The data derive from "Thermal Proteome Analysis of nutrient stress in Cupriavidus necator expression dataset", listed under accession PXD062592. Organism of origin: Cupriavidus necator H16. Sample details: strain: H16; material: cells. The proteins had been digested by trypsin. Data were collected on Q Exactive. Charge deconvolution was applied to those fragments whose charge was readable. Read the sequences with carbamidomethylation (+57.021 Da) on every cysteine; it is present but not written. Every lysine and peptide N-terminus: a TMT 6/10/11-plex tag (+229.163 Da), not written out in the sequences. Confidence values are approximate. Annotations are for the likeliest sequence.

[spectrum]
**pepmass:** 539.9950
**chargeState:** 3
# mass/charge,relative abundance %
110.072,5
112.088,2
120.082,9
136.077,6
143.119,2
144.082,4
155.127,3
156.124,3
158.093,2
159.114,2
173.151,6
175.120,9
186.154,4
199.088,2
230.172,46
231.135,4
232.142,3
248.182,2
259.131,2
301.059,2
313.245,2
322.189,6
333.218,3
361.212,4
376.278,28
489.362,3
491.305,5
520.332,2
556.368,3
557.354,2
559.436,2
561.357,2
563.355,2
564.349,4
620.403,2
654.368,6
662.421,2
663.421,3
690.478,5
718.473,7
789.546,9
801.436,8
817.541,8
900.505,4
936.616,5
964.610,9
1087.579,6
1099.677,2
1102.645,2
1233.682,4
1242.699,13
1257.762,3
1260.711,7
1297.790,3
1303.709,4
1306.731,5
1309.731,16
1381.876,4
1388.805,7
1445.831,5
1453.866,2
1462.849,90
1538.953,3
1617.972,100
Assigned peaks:
| m/z | ion |
|---|---|
| 376.278 | y1 |
| 491.305 | y2 |
| 654.368 | y3 |
| 801.436 | y4 |
| 900.505 | y5 |
| 1257.762 | y6 |
| 361.212 | b1 |
| 718.473 | b2 |
| 817.541 | b3 |
| 964.610 | b4 |
| 1242.699 | b6 |
| 333.218 | a1 |
| 690.478 | a2 |
| 789.546 | a3 |
| 936.616 | a4 |
| 1617.972 | parent |
| 120.082 | imm. F |
| 136.077 | imm. Y |
| 230.172 | intact tag |
Top hit: MKVFYDK 99%
Calculated mass: 1616.9569 Da
Matched intensity: 52%
Bonds covered: 6 of 6
Protein: Ketol-acid reductoisomerase (NADP(+)) (ilvC, Q0KCU2)
Protein positions: 1-7
Taxon: Cupriavidus necator